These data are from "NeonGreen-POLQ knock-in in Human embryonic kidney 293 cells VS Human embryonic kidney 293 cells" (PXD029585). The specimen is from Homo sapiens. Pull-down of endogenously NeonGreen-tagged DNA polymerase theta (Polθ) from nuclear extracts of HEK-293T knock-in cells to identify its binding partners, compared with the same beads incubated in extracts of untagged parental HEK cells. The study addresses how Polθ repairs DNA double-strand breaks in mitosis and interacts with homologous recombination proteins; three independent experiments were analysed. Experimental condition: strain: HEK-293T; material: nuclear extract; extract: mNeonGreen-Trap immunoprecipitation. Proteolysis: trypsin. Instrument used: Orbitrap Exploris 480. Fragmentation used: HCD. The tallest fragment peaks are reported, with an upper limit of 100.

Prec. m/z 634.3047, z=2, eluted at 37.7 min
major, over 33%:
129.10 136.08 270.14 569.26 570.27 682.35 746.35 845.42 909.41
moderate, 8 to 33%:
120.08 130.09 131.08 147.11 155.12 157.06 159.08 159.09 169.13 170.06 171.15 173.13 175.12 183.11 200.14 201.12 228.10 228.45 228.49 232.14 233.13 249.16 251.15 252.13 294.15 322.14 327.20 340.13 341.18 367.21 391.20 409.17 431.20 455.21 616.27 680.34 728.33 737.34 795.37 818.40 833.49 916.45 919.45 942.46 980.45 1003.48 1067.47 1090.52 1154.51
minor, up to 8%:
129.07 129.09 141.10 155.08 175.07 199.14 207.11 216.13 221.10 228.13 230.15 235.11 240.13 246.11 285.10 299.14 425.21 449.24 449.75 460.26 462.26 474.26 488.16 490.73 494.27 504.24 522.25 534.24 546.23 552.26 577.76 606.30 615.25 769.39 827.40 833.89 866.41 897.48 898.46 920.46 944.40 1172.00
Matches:
  LSSAYISDHM[+15.9949]K (confident, 99%)
Mods: oxidation on M10
Molecular formula: C54H86N14O19S
Error: +2.7 ppm
Intensity explained: 58%
Backbone bonds with an ion: 9 of 10
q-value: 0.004
Taxon: Homo sapiens
Precursor neutral mass: 1266.595 Da
Order taken from the database: I6-S7
Annotated peaks: 129.10: y1-H2O, 130.09: y1-NH3, 136.08: imm Y, 147.11: y1, 173.13: a2, 183.11: b2-H2O, 201.12: b2, 228.10: int SSA-H2O, 230.15: y2-CH4SO, 246.11: int SSA, 270.14: b3-H2O, 294.15: y2, 322.14: int SAY, 340.13: int SDH, 341.18: b4-H2O, 367.21: y3-CH4SO, 409.17: int SSAY, 431.20: y3, 455.21: y7^2, 490.73: y8^2, 504.24: b5-H2O, 522.25: b5, 534.24: y9^2, 546.23: y4, 569.26: y5-CH4SO, 577.76: y10^2, 615.25: y5-H2O, 682.35: y6-CH4SO, 728.33: y6-H2O, 746.35: y6, 845.42: y7-CH4SO, 909.41: y7, 916.45: y8-CH4SO, 980.45: y8, 1003.48: y9-CH4SO, 1067.47: y9, 1090.52: y10-CH4SO, 1154.51: y10